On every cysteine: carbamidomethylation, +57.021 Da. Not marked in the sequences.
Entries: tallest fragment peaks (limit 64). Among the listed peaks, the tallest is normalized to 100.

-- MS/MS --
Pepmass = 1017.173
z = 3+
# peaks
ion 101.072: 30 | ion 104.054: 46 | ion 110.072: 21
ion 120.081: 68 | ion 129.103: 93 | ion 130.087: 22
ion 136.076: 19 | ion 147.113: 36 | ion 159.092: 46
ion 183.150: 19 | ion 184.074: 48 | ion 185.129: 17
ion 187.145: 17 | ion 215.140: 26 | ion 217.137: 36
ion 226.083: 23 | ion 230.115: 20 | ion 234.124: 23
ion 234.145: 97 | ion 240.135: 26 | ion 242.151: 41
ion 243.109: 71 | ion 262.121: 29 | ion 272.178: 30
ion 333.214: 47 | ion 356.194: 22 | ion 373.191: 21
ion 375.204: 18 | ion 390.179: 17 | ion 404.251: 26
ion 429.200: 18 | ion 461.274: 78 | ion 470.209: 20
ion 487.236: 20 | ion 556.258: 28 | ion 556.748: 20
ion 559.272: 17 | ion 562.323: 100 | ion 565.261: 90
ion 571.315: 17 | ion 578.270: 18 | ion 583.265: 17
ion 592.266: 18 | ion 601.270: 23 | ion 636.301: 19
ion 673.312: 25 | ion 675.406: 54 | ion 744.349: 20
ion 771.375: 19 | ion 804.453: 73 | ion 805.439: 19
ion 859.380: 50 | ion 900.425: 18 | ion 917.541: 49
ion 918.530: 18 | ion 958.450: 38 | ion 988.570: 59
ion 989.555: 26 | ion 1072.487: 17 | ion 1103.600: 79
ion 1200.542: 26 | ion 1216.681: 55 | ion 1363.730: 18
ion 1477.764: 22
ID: ATEKENADVNGAMLQNFLDALEITGAVSK
Confidence: near certain
Theoretical neutral mass: 3048.5074 Da
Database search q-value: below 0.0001
From protein: NAD dependent epimerase/dehydratase (NCU00884, Q7SFE7)
Protein's organism: Neurospora crassa
Measured neutral mass: 3048.497 Da
Residues whose order the peaks leave open: A1-E5, M13-N16
Peak assignments: 562.323 y6 | 234.145 y2 | 129.103 y1-H2O | 565.261 b11^2 | 1103.600 y11 | 461.274 y5 | 804.453 y8 | 243.109 QN internal | 120.081 imm. F | 988.570 y10 | 1216.681 y12 | 675.406 y7 | 859.380 b8 | 917.541 y9 | 333.214 y3 | 104.054 imm. M | 242.151 LQ internal | 958.450 b9 | 147.113 y1 | 101.072 imm. Q | 262.121 NF internal | 556.258 b11-H2O^2 | 215.140 IT internal | 404.251 y4 | 1200.542 b12 | 673.312 b6 | 234.124 NF-CO internal | 356.194 LQN internal | 130.087 y1-NH3 | 373.191 MLQ internal | 556.748 b11-NH3^2 | 230.115 TGA internal | 487.236 MLQN internal | 744.349 b7 | 592.266 b12-NH3^2 | 375.204 NFL internal | 429.200 DALE internal | 1363.730 y13 | 1072.487 b10 | 559.272 b5 | 185.129 AL internal | 390.179 QNF internal | 187.145 IT-CO internal

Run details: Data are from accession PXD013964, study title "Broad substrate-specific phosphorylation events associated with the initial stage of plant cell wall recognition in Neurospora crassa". Biological source: Neurospora crassa. Conditions of this sample: strain: FGSC 2489; genotype: wild type; medium: Vogel's salts, pre-grown on 2% sucrose; treatment: D-xylose; dose: 2 mM; time: 2 minute. Protease: trypsin. Acquired on Q Exactive.